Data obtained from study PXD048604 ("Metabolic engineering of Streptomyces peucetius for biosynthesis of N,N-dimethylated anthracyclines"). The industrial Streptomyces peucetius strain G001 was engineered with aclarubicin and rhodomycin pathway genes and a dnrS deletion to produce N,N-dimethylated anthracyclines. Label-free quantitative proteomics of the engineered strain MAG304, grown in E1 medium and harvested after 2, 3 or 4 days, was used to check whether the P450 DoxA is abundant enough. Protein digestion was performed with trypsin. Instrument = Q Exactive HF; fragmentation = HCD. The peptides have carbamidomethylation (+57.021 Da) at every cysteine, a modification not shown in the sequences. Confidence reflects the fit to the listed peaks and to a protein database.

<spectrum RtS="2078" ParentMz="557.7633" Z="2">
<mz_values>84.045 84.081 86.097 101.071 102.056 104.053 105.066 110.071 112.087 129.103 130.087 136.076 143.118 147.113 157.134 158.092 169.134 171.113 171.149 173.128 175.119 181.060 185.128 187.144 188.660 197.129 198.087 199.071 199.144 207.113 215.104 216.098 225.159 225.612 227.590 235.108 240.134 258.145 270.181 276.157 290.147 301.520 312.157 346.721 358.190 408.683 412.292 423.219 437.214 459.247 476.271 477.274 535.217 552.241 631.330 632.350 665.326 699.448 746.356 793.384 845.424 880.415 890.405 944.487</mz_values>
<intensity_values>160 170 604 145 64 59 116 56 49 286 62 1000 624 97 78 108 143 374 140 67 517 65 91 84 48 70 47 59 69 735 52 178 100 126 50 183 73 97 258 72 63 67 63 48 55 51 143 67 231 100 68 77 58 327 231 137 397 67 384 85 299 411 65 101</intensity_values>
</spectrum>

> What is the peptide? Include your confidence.
- AYSQIDFDR (confidence 99%)

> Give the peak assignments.
175.119  y(1)
290.147  y(2)
437.214  y(3)
552.241  y(4)
665.326  y(5)
793.384  y(6)
880.415  y(7)
235.108  b(2)
158.092  y(1)-NH3
535.217  y(4)-NH3
207.113  a(2)
198.087  int(SQ-H2O)
216.098  int(SQ)
84.045  immonium Q-NH3
86.097  immonium L/I
101.071  immonium Q
112.087  immonium R-NH3
136.076  immonium Y

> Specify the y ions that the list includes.
y1, y2, y3, y4, y5, y6 and y7.

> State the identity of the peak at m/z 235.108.
For m/z 235.108, the assignment is b(2): the first 2 residues (AY), charge 1+.

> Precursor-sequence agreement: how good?
The theoretical m/z is 557.7618, which gives an error of +2.7 ppm.

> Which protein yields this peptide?
Fructose-1,6-bisphosphatase (glpX, A0ABY6IAY5), residues 333 to 341.